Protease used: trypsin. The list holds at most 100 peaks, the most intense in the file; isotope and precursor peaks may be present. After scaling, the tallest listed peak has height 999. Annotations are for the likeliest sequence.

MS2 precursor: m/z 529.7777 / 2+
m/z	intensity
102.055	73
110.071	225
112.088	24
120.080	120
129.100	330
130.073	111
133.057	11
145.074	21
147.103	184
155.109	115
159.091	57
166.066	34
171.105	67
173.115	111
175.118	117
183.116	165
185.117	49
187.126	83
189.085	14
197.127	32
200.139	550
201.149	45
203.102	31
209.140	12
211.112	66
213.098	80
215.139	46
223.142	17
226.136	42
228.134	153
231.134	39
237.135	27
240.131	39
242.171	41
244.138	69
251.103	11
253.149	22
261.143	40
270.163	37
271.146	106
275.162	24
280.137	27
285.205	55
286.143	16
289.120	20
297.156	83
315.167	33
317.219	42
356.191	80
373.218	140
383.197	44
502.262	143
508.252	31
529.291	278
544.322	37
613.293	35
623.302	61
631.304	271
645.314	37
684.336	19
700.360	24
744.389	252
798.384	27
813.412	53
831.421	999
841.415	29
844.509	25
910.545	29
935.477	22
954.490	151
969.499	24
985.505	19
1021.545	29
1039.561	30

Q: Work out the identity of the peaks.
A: 102.06 is immonium E | 112.09 is immonium R-NH3 | 175.12 is y1 | 200.14 is a2 | 228.13 is b2 | 297.16 is b3-H2O | 315.17 is b3 | 356.19 is y3-NH3 | 373.22 is y3 | 502.26 is y4 | 613.29 is y5-H2O | 631.30 is y5 | 744.39 is y6 | 813.41 is y7-H2O | 831.42 is y7

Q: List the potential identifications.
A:
  NLSIEEPTR (0.99)

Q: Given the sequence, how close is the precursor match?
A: The m/z should be 529.7775 in theory, so the error is +0.4 ppm.

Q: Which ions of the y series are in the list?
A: y1, y3, y4, y5, y6 and y7.